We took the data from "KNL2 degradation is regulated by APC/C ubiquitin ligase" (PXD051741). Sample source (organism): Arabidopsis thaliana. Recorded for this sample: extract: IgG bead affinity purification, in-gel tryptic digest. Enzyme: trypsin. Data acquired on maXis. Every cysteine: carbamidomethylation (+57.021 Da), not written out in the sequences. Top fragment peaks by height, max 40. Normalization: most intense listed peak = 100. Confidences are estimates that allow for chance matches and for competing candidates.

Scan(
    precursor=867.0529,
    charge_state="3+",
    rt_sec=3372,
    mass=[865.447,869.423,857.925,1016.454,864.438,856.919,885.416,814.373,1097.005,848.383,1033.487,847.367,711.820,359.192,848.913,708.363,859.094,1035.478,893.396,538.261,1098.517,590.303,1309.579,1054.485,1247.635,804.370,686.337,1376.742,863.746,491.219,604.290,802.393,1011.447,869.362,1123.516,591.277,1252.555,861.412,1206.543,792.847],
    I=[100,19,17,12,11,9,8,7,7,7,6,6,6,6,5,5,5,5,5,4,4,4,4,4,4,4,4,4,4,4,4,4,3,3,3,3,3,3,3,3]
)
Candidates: {"GMSMPIAHVEESWQMAEFYNNK": "60%"}
Observed mass: 2598.137 Da
Fragment ions: 538.261 y4; 814.373 y6 +EF; 885.416 y7 +A; 1016.454 y8 +M; 1097.005 y18^2; 804.370 y20^3 +SM; 893.396 b16^2; 1035.478 b10-H2O